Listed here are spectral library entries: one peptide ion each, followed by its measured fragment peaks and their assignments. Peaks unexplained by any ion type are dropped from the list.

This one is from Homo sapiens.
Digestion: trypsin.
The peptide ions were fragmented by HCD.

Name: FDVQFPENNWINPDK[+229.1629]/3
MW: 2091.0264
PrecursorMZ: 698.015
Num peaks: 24
120.081 397 imm. F
159.092 970 imm. W
199.107 69 int(PE-CO)
227.103 133 int(PE)
228.134 144 int(VQ)
229.093 53 int(NN)
230.170 397 intact tag
235.108 86 a2
263.103 299 b2
294.682 255 y3(2+)
341.145 171 int(PEN)
343.161 56 int(DVQ)
362.171 89 b3
376.276 753 y1
455.188 236 int(PENN)
474.276 67 y2-NH3
490.230 95 b4
491.303 303 y2
588.356 999 y3
637.298 49 b5
641.267 145 int(PENNW)
685.372 110 y4-NH3
702.399 611 y4
815.483 148 y5
Estimated confidence: 0.99